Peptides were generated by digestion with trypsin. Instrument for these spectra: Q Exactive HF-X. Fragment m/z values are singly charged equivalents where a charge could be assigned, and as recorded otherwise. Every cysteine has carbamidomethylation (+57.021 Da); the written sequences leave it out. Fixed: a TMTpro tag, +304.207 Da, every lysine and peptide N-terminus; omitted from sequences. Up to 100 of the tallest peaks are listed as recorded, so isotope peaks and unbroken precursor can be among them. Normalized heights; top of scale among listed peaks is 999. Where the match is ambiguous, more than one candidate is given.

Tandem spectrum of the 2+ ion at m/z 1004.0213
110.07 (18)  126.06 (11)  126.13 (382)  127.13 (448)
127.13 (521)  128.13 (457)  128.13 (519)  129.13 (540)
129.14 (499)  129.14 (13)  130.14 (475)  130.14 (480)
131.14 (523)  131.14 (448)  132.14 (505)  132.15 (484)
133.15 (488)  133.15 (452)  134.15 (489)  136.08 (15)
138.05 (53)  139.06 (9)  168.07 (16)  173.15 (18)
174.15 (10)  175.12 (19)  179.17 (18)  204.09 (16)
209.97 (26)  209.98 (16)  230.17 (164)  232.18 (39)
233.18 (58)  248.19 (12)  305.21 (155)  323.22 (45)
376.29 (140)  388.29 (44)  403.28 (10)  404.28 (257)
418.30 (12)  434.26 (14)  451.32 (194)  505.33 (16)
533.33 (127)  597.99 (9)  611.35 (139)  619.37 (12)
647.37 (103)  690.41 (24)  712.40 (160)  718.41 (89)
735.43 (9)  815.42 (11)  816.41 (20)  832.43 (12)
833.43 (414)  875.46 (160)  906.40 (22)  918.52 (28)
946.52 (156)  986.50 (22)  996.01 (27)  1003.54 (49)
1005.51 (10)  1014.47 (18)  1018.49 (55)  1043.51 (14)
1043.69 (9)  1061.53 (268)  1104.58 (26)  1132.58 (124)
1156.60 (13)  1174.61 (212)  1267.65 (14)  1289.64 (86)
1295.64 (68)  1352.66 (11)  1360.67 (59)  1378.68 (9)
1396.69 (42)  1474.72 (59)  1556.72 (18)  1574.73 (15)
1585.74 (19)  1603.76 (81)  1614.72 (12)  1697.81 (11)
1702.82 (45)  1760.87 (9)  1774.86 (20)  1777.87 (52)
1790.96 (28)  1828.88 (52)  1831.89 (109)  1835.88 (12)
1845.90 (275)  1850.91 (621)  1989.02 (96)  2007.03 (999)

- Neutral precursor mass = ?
  (m/z − 1.00728) × 2 = 2006.028 Da.

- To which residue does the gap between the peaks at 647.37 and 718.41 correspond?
  Subtraction gives 71.04, which matches the residue mass of alanine (A) (71.04).

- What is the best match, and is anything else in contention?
  VENADIGEYTCK
Confidence in the match: firm, 99%

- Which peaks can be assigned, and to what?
  m/z 451.32: y1
m/z 611.35: y2
m/z 712.40: y3
m/z 875.46: y4
m/z 1061.53: y6
m/z 1174.61: y7
m/z 1289.64: y8
m/z 1360.67: y9
m/z 1474.72: y10
m/z 1603.76: y11
m/z 404.28: b1
m/z 533.33: b2
m/z 647.37: b3
m/z 718.41: b4
m/z 833.43: b5
m/z 946.52: b6
m/z 1132.58: b8
m/z 1295.64: b9
m/z 1396.69: b10
m/z 1556.72: b11
m/z 1043.51: y6-18
m/z 1156.60: y7-18
m/z 1585.74: y11-18
m/z 815.42: b5-18
m/z 816.41: b5-17
m/z 1378.68: b10-18
m/z 376.29: a1
m/z 505.33: a2
m/z 619.37: a3
m/z 690.41: a4
m/z 918.52: a6
m/z 1104.58: a8
m/z 1267.65: a9
m/z 2007.03: prec
m/z 136.08: immonium Y
m/z 305.21: intact tag
m/z 126.13: tag reporter
m/z 127.13: tag reporter
m/z 127.13: tag reporter
m/z 128.13: tag reporter
m/z 128.13: tag reporter
m/z 129.13: tag reporter
m/z 129.14: tag reporter
m/z 129.14: tag reporter
m/z 130.14: tag reporter
m/z 130.14: tag reporter
m/z 131.14: tag reporter
m/z 131.14: tag reporter
m/z 132.14: tag reporter
m/z 132.15: tag reporter
m/z 133.15: tag reporter
m/z 133.15: tag reporter
m/z 134.15: tag reporter

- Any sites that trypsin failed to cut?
  Zero.

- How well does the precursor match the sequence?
  Referenced to the computed m/z of 1004.0211, the error is +0.2 ppm.

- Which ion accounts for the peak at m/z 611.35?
  The peak at m/z 611.35 is y2: the last 2 residues (CK), charge 1+.